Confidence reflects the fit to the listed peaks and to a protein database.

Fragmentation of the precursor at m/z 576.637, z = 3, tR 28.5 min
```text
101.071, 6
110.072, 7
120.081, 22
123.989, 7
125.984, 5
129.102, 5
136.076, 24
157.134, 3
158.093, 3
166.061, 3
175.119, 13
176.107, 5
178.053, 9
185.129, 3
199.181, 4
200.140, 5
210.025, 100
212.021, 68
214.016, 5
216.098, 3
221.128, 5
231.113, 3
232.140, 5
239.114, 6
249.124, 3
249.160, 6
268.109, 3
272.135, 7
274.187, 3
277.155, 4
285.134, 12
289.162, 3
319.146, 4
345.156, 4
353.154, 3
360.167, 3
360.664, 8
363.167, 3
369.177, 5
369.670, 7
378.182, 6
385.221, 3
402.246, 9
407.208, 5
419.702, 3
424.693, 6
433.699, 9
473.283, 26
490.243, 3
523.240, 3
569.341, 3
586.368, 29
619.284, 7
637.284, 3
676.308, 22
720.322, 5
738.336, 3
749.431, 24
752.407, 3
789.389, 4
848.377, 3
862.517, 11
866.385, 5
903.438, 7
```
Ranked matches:
  FHTHNTQLYLALNR - 99%
Intensity explained: 48%
From protein: Nuclear pore membrane glycoprotein 210-like (NUP210L, Q5VU65)
Residues: 1420-1433
Organism: Homo sapiens
Order not shown by the fragments: F1-H2, T3-H4
Fragment annotation:
101.071: imm. Q
110.072: imm. H
120.081: imm. F
136.076: imm. Y
157.134: internal LA-CO
158.093: y1-NH3
175.119: y1
185.129: internal LA
216.098: internal NT
239.114: internal HT
249.160: internal LY-CO
272.135: y2-NH3
277.155: internal LY
285.134: b2
289.162: y2
319.146: b5 2+
353.154: internal THN
360.664: b6-H2O 2+
369.670: b6 2+
385.221: y3-NH3
402.246: y3
424.693: b7-H2O 2+
433.699: b7 2+
473.283: y4
490.243: b8 2+
523.240: b4
569.341: y5-NH3
586.368: y5
637.284: b5
720.322: b6-H2O
738.336: b6
749.431: y6
848.377: b7-H2O
862.517: y7
866.385: b7

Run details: Sample source (organism): Homo sapiens. Sample details: material: ejaculated spermatozoa. Enzymatic digestion was performed using trypsin. MS/MS fragmentation: HCD.